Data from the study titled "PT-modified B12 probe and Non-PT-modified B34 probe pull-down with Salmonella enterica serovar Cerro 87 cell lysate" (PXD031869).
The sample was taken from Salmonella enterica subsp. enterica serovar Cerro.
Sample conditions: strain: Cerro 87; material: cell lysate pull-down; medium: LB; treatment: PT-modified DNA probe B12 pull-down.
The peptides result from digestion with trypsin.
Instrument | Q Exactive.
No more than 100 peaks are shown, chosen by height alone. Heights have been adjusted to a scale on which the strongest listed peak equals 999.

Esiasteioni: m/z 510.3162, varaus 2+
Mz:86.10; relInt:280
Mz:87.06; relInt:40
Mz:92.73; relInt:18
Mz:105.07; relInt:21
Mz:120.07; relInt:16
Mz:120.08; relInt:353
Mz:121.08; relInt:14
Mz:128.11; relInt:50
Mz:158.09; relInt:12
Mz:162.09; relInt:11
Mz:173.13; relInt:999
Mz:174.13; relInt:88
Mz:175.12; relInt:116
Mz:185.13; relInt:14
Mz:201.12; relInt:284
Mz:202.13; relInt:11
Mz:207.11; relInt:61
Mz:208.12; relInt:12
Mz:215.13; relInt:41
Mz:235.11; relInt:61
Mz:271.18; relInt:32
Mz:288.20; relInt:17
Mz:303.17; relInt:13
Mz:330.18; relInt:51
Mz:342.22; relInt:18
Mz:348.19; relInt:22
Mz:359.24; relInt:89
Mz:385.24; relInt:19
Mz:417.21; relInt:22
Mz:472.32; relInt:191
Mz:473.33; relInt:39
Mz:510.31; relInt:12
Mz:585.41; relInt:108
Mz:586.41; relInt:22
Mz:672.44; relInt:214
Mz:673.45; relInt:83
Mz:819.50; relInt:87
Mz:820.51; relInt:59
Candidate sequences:
1) SIFSILALR (confidence 99%)
Calculated monoisotopic mass: 1018.6175 Da
Intensity explained: 94%
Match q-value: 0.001
Stretches of unproven order: S1-I2
Peak annotations: 86.10 is imm. L/I, 120.08 is imm. F, 121.08 is imm. F iso1, 158.09 is y(1)-17, 173.13 is a(2), 174.13 is a(2) iso1, 175.12 is y(1), 185.13 is int. LA, 201.12 is b(2), 202.13 is b(2) iso1, 207.11 is int. FS-28, 208.12 is int. FS-28 iso1, 235.11 is int. FS, 271.18 is y(2)-17, 288.20 is y(2), 330.18 is b(3)-18, 342.22 is y(3)-17, 348.19 is b(3), 359.24 is y(3), 385.24 is int. SILA, 417.21 is b(4)-18, 472.32 is y(4), 473.33 is y(4) iso1, 585.41 is y(5), 586.41 is y(5) iso1, 672.44 is y(6), 673.45 is y(6) iso1, 819.50 is y(7), 820.51 is y(7) iso1